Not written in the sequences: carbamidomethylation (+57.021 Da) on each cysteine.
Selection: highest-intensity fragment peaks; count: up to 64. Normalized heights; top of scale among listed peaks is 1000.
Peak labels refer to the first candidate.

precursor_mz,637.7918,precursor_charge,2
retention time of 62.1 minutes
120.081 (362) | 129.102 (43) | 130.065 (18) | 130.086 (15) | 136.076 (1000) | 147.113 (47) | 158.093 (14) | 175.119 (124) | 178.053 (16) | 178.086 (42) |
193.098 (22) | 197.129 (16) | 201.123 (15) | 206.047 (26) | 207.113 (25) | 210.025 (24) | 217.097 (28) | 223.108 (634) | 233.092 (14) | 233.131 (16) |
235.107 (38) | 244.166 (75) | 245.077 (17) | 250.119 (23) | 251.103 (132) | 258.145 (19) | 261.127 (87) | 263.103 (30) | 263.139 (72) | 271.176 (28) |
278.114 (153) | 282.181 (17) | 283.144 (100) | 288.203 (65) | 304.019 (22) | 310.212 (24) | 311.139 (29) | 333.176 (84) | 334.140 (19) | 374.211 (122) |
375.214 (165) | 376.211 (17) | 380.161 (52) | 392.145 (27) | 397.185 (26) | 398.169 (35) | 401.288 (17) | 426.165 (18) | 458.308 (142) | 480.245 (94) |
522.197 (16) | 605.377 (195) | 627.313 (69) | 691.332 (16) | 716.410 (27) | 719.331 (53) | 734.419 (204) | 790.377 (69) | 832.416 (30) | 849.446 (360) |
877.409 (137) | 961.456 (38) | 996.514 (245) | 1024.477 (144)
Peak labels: {"imm(Y)": 136.076, "a2": 223.108, "imm(F)": 120.081, "y8": 1024.477, "y7": 877.409, "b2": 251.103, "int YF-CO": 283.144, "y4": 480.245, "y3": 333.176, "y6": 790.377, "y5": 627.313, "b3-H2O": 380.161, "y1": 147.113, "y1-H2O": 129.102, "int FS": 235.107, "b3": 398.169, "int YF": 311.139, "int FS-H2O": 217.097, "int FS-CO": 207.113, "int FGE": 334.140, "y2-H2O": 258.145, "y1-NH3": 130.086, "b2-H2O": 233.092}
Best match: SYFSYFFGEK 99%
Elemental formula: C64H79N11O17
Monoisotopic mass: 1273.5655 Da
Precursor mass error: +2.7 ppm
Bond coverage: 7 of 9
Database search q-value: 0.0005
Source protein: NACHT, LRR and PYD domains-containing protein 9 (NLRP9, Q7RTR0)
Position in protein: 305-314
Observed mass: 1273.569 Da
Stretches of unproven order: S1-Y2, G8-E9
Another precursor seems to contribute: GGYFDEFGIIR [z=2] - y1 175.119, b3 278.114, y2 288.203, y3 401.288, y4 458.308, y5 605.377, y6 734.419, y7 849.446, y8 996.514

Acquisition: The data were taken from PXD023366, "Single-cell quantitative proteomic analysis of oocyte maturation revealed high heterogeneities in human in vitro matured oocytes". Organism of origin: Homo sapiens. Recorded for this sample: material: oocyte (single cell); time: metaphase II; treatment: in vivo maturation. For digestion, trypsin was used. Recorded with HCD fragmentation (instrument: Q Exactive HF).